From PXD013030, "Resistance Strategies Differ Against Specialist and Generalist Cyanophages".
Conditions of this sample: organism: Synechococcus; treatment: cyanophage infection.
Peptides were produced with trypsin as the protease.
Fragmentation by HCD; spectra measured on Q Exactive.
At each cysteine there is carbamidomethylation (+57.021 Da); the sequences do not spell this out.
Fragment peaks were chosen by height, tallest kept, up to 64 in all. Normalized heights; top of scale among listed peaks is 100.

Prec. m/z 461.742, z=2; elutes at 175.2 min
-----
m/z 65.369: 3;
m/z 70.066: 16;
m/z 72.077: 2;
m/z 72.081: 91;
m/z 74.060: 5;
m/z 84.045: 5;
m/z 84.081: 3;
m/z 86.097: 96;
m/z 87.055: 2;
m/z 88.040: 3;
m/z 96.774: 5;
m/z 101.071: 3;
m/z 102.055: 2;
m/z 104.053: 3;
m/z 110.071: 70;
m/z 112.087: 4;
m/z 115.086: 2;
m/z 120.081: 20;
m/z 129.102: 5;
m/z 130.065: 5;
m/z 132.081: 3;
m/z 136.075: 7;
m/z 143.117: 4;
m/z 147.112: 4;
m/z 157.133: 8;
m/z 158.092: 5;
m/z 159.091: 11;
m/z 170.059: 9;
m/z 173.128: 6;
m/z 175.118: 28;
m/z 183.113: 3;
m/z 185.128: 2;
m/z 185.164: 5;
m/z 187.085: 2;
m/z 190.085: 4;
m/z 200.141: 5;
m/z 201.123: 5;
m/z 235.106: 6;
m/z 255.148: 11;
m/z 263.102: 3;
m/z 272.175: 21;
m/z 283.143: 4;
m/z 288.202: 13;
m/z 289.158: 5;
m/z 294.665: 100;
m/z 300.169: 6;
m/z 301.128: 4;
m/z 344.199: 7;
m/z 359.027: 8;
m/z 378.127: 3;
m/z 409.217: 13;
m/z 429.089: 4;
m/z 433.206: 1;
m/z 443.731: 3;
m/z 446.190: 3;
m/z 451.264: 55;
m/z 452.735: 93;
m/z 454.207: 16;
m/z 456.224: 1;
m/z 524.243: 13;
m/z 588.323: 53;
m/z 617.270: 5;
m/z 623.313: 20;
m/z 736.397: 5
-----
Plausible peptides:
#1 WLVN[+0.9840]FSR (prob. 0.85)
Mods: deamidation on N4
Monoisotopic mass: 921.4709 Da
Explained intensity: 47%
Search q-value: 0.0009
Neutral mass: 921.469 Da
Residues the ladder does not order: F5-S6
Fragment assignments: 72.081 (imm V); 86.097 (imm L/I); 112.087 (imm R-17); 120.081 (imm F); 158.092 (y1-17); 159.091 (imm W); 175.118 (y1); 235.106 (internal-FS); 263.102 (internal-N[+0.9840]F); 272.175 (a2); 300.169 (b2); 409.217 (y3); 452.735 (precursor-18^2); 524.243 (y4); 623.313 (y5); 736.397 (y6)